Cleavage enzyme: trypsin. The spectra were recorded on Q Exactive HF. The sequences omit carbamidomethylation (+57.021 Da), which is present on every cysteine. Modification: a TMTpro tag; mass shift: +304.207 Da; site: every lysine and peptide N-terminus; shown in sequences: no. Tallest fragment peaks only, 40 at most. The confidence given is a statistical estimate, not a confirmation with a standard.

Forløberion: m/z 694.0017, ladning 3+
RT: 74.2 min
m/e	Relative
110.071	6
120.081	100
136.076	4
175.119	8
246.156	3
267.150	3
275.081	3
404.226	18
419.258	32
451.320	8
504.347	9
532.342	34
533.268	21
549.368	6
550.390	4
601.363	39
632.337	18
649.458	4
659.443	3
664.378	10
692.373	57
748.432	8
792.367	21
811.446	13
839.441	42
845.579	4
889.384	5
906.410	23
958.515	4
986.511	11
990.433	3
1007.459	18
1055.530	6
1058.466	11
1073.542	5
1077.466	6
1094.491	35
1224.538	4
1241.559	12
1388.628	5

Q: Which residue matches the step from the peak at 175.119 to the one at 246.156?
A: Gap 71.037: alanine (A), residue mass 71.037.

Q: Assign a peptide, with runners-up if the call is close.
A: NICFFSTNCVEGTAR
Probability correct: 0.99
Next best: nothing close

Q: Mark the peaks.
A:
F immonium 120.081
y1 175.119
y2 246.156
NC internal 275.081
y4 404.226
b1 419.258
a2 504.347
b2 532.342
y5 533.268
y6 632.337
a3 664.378
b3 692.373
y7 792.367
a4 811.446
b4 839.441
y8-NH3 889.384
y8 906.410
a5 958.515
b5 986.511
y9-NH3 990.433
y9 1007.459
b6-H2O 1055.530
b6 1073.542
y10-NH3 1077.466
y10 1094.491
y11-NH3 1224.538
y11 1241.559
y12 1388.628

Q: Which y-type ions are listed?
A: y1, y2, y4, y5, y6, y7, y8, y9, y10, y11 and y12.

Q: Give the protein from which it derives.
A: Sodium/potassium-transporting ATPase subunit alpha-2 (Atp1a2, P06686), residues 239 to 253.

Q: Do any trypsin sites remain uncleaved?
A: No missed cleavages.